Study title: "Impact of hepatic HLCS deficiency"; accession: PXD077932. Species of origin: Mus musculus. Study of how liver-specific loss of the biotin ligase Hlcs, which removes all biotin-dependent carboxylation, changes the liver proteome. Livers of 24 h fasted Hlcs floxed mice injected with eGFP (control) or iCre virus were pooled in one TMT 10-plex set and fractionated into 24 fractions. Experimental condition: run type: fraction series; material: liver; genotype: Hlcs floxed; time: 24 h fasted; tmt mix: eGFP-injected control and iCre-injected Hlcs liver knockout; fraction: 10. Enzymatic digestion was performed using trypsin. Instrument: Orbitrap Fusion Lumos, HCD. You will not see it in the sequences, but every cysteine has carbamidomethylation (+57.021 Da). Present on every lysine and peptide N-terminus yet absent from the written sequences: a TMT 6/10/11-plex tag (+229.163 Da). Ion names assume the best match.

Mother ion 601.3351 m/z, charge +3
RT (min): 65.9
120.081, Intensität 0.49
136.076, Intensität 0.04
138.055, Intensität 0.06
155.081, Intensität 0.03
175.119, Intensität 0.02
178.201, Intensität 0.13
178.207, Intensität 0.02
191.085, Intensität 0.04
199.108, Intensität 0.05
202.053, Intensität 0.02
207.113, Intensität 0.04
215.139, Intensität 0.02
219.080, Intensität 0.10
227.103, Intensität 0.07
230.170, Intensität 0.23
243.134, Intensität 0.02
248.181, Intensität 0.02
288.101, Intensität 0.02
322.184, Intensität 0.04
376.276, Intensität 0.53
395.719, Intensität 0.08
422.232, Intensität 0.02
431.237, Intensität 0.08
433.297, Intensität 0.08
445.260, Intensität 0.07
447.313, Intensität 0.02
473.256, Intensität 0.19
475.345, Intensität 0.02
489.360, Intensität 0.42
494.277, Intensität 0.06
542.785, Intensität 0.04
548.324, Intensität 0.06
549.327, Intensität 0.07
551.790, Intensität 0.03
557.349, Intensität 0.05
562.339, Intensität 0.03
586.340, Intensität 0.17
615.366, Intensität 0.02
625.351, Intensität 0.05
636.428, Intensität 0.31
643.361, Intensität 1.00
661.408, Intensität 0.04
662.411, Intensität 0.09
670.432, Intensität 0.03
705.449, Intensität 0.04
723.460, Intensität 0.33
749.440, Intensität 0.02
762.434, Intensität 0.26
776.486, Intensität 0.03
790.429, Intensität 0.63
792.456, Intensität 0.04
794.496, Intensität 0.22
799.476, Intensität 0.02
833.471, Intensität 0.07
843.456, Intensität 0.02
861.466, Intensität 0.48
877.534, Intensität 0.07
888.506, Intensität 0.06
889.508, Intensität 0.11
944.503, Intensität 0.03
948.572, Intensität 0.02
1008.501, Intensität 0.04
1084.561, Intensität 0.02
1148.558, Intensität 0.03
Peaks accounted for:
m/z 376.276: y(1)
m/z 489.360: y(2)
m/z 636.428: y(3)
m/z 723.460: y(4)
m/z 794.496: y(5)
m/z 473.256: b(3)
m/z 586.340: b(4)
m/z 643.361: b(5)
m/z 790.429: b(6)
m/z 861.466: b(7)
m/z 1008.501: b(8)
m/z 705.449: y(4)-H2O
m/z 776.486: y(5)-H2O
m/z 877.534: y(6)-CH4SO
m/z 948.572: y(7)-CH4SO
m/z 625.351: b(5)-H2O
m/z 843.456: b(7)-H2O
m/z 944.503: b(8)-CH4SO
m/z 1148.558: b(10)-H2O
m/z 445.260: a(3)
m/z 615.366: a(5)
m/z 762.434: a(6)
m/z 833.471: a(7)
m/z 191.085: int AM(+15.99)-CO
m/z 215.139: int EL-CO
m/z 219.080: int AM(+15.99)
m/z 243.134: int EL
m/z 120.081: immonium F
m/z 230.170: tag ion
Candidates:
* GGELGFAM(+15.99)ASFLK: 99%
Chemical formula: C77[13C]8H134N16[15N]2O22S | Calculated mass: 1800.9850 Da | Share of listed intensity explained: 78% | Backbone bonds with an ion: 10 of 12 | Observed mass: 1800.983 Da | Residues whose order the peaks leave open: G1-E3